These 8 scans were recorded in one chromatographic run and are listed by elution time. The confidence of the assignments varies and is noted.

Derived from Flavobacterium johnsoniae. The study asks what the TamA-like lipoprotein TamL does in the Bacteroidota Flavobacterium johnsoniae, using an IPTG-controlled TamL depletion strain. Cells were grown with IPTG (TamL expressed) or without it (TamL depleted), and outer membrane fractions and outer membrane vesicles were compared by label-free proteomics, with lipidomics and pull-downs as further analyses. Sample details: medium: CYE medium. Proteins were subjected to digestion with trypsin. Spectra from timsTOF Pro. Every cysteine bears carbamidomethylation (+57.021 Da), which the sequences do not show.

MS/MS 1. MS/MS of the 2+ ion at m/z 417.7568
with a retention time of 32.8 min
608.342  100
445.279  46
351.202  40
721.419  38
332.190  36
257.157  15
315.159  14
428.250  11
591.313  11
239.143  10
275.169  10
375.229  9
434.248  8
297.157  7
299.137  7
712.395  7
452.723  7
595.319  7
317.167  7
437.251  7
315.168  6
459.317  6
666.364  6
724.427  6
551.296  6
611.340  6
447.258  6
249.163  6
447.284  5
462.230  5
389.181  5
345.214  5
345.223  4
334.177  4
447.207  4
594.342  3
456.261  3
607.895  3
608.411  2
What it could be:
1. IIYIGQK (95%)
Matched peaks: 257.157 is y2-H2O | 275.169 is y2 | 315.168 is y3-NH3 | 332.190 is y3 | 428.250 is y4-NH3 | 447.258 is internal IYIG | 462.230 is internal YIGQ | 591.313 is y5-NH3 | 608.342 is y5 | 721.419 is y6

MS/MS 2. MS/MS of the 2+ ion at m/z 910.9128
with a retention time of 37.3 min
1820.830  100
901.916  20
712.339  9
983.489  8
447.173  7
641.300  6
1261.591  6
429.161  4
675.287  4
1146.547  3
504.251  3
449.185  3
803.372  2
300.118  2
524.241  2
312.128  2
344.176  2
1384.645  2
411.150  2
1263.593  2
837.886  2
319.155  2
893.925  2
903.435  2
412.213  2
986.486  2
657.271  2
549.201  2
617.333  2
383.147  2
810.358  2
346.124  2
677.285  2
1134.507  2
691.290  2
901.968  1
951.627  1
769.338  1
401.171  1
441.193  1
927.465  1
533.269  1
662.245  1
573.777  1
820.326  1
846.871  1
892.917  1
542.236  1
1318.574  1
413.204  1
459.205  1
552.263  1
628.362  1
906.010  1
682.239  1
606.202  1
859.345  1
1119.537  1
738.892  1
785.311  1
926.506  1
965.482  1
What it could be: unidentified

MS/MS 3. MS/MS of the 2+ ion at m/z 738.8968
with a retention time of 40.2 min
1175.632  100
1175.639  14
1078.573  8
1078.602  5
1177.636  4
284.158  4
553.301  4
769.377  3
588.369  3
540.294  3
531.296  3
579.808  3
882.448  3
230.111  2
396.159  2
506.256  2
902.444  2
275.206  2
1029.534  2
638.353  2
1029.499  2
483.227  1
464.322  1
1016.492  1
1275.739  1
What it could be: no reliable match

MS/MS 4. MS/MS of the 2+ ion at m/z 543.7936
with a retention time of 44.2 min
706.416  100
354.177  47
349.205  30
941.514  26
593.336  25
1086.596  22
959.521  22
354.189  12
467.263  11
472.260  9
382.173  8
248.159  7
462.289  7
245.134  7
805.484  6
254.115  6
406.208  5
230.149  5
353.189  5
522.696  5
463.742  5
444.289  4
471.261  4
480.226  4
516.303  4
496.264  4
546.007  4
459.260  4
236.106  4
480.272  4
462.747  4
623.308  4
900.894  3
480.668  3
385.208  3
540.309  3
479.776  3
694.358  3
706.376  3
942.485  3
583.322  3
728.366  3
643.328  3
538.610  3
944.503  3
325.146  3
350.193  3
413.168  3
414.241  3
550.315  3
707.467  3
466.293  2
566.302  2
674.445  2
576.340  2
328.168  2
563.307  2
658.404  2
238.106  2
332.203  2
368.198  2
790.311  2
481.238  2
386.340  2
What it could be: unassigned

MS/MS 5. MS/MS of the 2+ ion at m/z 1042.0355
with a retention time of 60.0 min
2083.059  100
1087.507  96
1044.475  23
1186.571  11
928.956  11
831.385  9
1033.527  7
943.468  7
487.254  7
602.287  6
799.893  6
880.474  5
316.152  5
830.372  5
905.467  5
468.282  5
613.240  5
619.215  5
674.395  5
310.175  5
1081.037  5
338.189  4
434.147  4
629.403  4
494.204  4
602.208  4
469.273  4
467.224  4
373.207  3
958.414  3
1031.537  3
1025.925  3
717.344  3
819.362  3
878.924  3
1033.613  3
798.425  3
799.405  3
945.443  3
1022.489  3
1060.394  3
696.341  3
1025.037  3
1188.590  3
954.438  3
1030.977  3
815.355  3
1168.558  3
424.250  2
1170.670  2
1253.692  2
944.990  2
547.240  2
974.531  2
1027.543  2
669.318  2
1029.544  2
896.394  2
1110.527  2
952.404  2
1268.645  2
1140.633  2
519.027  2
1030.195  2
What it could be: none found

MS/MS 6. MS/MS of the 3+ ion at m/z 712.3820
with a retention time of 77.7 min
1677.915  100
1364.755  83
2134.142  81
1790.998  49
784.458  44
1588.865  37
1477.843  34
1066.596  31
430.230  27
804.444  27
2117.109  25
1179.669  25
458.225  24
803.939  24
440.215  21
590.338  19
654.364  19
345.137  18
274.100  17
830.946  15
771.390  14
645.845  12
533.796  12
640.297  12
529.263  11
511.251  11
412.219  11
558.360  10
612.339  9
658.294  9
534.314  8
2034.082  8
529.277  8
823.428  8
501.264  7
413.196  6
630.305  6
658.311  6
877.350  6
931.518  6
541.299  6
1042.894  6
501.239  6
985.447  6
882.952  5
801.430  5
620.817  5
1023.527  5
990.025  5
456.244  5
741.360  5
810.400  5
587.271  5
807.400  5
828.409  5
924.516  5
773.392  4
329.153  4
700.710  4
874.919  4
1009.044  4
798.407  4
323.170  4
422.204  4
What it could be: unknown

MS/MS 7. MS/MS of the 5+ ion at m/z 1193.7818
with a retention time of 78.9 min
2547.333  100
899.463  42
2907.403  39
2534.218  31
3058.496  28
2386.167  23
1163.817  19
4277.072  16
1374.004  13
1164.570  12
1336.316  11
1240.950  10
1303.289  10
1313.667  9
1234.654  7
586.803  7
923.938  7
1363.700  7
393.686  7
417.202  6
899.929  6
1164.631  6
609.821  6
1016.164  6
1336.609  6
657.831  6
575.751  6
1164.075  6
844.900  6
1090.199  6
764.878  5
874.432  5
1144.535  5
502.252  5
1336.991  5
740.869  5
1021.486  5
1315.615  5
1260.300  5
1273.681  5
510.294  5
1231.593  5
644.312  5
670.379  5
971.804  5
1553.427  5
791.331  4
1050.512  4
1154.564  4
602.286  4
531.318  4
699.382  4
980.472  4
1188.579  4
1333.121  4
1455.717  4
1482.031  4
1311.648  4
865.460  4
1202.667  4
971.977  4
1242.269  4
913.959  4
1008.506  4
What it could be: not identified

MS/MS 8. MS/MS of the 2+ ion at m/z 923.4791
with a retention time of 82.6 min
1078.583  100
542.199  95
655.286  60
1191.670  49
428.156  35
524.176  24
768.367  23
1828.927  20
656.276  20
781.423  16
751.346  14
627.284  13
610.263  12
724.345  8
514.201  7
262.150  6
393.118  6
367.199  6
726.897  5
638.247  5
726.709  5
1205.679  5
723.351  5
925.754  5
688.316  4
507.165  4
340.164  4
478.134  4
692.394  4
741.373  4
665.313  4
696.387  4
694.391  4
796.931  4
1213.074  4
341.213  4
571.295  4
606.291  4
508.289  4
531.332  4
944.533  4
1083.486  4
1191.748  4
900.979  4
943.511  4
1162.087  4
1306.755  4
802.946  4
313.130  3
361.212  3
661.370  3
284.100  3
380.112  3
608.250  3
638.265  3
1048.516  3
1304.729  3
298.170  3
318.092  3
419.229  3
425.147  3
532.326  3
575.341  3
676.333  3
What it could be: unassigned